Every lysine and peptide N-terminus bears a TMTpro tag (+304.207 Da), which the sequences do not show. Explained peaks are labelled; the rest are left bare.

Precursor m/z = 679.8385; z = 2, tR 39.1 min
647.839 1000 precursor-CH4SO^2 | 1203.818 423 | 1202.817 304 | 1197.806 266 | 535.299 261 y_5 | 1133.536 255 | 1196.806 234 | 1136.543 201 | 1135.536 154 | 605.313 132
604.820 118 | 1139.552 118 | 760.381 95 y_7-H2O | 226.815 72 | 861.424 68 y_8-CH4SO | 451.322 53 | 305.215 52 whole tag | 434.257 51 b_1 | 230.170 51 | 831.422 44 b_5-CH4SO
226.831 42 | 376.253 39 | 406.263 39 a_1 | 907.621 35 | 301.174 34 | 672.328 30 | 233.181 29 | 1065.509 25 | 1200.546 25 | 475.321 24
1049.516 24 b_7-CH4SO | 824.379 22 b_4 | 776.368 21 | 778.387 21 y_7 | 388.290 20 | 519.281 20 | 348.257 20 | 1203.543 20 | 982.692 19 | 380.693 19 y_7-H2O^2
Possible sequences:
1) EM[Oxidation]QDAFAAR - fairly confident
PTMs: oxidation on M2 | Formula: C51[13C]7H92N14[15N]2O19S | Calculated mass: 1357.6621 Da | Precursor error: +0.3 ppm | Intensity explained: 38% | Neutral mass: 1357.662 Da | Residues the ladder does not order: Q3-D4, A5-R9

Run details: For digestion, trypsin was used. The data come from Orbitrap Fusion Lumos.